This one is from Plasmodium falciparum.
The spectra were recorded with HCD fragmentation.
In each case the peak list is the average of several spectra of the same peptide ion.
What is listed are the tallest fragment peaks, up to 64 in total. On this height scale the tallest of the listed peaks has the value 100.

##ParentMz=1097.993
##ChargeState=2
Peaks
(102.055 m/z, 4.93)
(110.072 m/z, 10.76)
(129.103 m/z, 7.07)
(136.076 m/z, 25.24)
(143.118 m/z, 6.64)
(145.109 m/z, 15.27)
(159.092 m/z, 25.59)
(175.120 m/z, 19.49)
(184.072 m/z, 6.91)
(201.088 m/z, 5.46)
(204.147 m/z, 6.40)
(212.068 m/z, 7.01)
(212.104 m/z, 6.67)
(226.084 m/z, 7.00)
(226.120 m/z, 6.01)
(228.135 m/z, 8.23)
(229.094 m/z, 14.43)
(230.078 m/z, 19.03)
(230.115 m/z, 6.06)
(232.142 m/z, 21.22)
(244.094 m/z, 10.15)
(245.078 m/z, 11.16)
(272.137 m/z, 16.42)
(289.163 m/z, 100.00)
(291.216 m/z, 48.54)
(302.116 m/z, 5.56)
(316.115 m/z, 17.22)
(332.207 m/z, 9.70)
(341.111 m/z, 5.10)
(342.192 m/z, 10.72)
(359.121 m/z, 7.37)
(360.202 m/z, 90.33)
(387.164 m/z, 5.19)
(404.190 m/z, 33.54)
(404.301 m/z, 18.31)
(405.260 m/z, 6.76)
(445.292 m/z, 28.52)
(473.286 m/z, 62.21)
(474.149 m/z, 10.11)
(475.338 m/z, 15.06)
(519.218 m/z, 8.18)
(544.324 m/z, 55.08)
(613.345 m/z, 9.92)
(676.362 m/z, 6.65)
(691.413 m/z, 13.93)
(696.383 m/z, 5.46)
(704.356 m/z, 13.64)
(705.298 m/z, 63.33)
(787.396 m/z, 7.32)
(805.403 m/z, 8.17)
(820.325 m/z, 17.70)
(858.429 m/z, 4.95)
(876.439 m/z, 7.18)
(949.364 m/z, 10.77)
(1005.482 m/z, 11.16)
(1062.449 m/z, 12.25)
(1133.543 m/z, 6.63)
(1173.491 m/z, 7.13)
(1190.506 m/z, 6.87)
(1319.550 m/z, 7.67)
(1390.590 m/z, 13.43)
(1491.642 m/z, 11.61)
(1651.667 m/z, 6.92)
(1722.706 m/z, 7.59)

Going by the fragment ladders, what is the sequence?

The precursor at m/z 1097.993 with charge 2+ has a neutral mass of 2193.971 Da.

y fragments, read from the C-terminus, starting with one water and one proton (19.018):
y1 175.120: +156.102 = R
y2 289.163: +114.043 = N
y3 404.190: +115.027 = D
y4 519.218: +115.028 = D
y5 705.298: +186.080 = W
y6 820.325: +115.027 = D
y7 949.364: +129.039 = E
y8 1062.449: +113.085 = L/I
y9 1190.506: +128.057 = Q
y10 1319.550: +129.044 = E
y11 1390.590: +71.040 = A
y12 1491.642: +101.052 = T
y 1651.667: +160.025 = possibly C + G (order not shown)
y 1722.706: +71.039 = A
Final y -> MH+: 472.27 = residues left unassigned

Reading from the N-terminal end, the b series starts at a proton (1.007):
b1 232.142: +231.135 = S with the terminal +144.10
b2 360.202: +128.060 = Q
b3 473.286: +113.084 = L/I
b4 544.324: +71.038 = A
b 704.356: +160.032 = possibly C + G (order not shown)
b 805.403: +101.047 = T
b 876.439: +71.036 = A
b 1005.482: +129.043 = E
b 1133.543: +128.061 = Q

From these steps alone: (+144.10)-SQLA[gap 160.032]TAEQLEDWDDNR. L = Leu or Ile.

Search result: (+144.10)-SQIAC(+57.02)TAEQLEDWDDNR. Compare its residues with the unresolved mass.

Gap 160.032 -> C(+57.02) (160.031)
The peptide's calculated mass is 2193.972 Da.

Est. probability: 0.99
Ion assignments: 102.055 = imm(E); 145.109 = intact tag; 159.092 = imm(W); 175.120 = y(1); 201.088 = int. AE; 204.147 = a(1); 230.078 = int. DN; 232.142 = b(1); 245.078 = int. ED; 272.137 = y(2)-NH3; 289.163 = y(2); 302.116 = int. DW; 332.207 = a(2); 342.192 = b(2)-H2O; 360.202 = b(2); 387.164 = y(3)-NH3; 404.190 = y(3); 445.292 = a(3); 473.286 = b(3); 519.218 = y(4); 544.324 = b(4); 676.362 = a(5); 704.356 = b(5); 705.298 = y(5); 787.396 = b(6)-H2O; 805.403 = b(6); 820.325 = y(6); 858.429 = b(7)-H2O; 876.439 = b(7); 949.364 = y(7); 1005.482 = b(8); 1062.449 = y(8); 1133.543 = b(9); 1173.491 = y(9)-NH3; 1190.506 = y(9); 1319.550 = y(10); 1390.590 = y(11); 1491.642 = y(12); 1651.667 = y(13); 1722.706 = y(14)